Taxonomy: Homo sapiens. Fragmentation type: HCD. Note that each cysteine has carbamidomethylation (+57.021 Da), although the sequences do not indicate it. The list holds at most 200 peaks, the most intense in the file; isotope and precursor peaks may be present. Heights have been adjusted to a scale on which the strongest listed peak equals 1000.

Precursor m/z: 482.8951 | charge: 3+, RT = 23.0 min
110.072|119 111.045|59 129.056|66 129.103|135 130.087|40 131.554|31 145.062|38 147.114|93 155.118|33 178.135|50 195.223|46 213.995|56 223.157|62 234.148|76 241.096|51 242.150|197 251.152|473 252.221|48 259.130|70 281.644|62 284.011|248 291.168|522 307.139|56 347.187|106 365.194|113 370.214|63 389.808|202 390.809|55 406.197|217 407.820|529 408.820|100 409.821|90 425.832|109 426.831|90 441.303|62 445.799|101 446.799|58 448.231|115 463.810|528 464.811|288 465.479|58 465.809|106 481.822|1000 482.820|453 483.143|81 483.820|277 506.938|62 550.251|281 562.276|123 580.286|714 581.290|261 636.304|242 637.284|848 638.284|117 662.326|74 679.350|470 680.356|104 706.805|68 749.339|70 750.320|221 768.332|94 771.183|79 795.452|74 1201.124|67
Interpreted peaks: y1 +K at 147.11, y2 +S at 234.15, y3 +G at 291.17, y4 +N(deam) at 406.20, y6 +GS at 550.25, y7 +S at 637.28, y8 +M at 768.33, b2 +HL at 251.15, b3 +N at 365.19, b5 +TN at 580.29, y1-H2O at 129.10, y1-NH3 at 130.09, y8-H2O at 750.32, b3-H2O at 347.19, b4-H2O at 448.23, b5-H2O at 562.28, b5-H2O++ at 281.64, b6-NH3 at 662.33, a2 at 223.16, int(SG) at 145.06, imm. H at 110.07, b5 M+1 at 581.29, y7 M+1 at 638.28
Top hit: HLNTNVMSGSN(deam)GSK (confidence 99%)
PTMs: deamidation on N11 | Formula: C57H95N19O23S | Error: +4.5 ppm | Share of listed intensity explained: 43% | Source protein: ADP-ribose pyrophosphatase, mitochondrial (NUDT9, Q9BW91) | Location: 45-58 | Taxon: Homo sapiens | Stretches of unproven order: H1-L2, T4-N5, G9-S10